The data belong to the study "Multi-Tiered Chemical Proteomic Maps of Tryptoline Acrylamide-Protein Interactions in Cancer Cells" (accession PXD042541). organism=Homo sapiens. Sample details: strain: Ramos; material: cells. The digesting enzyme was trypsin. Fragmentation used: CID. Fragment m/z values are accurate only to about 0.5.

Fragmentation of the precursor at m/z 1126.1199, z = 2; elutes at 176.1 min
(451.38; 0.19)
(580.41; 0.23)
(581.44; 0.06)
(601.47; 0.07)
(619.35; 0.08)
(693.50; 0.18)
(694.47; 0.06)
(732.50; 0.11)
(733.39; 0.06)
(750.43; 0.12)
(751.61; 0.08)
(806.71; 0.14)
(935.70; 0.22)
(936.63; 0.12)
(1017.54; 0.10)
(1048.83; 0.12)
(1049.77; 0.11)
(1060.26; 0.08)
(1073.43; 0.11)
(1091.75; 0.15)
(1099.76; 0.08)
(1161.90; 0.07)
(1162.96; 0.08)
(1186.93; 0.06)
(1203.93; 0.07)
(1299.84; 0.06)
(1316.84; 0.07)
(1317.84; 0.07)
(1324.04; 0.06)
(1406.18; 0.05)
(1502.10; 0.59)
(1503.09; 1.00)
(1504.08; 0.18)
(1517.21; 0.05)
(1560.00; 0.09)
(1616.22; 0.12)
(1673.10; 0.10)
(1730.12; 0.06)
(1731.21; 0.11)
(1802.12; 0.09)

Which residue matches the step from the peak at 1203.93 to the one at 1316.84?
That is a gap of 112.91, so it matches leucine or isoleucine (L/I) (residue mass 113.08).

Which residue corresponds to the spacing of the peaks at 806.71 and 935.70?
The match is glutamate (E): gap 128.99, residue mass 129.04.

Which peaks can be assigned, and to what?
y2 +EK(+304.21) (580.41); y3 +L (693.50); y4 +L (806.71); y5 +E (935.70); y6 +I (1048.83); y7 +L (1161.90); y10 +PNE (1502.10); y12 +DL (1730.12); y15 2+ +MTA (1017.54); b7 (750.43); b11 (1203.93); b12 +I (1316.84); b6-H2O (619.35); b7-H2O (732.50); b10-NH3 (1073.43); b12-NH3 (1299.84); y1 or b4 (451.38); y2 isotope (581.44); y3 isotope (694.47); b7-H2O isotope (733.39); y5 isotope (936.63); b12 isotope (1317.84)

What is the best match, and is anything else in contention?
AFMTADLPNELIELLEK(+304.21) [99%]

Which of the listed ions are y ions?
y2, y3, y4, y5, y6, y7, y10, y12 and y15.

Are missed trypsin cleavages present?
No.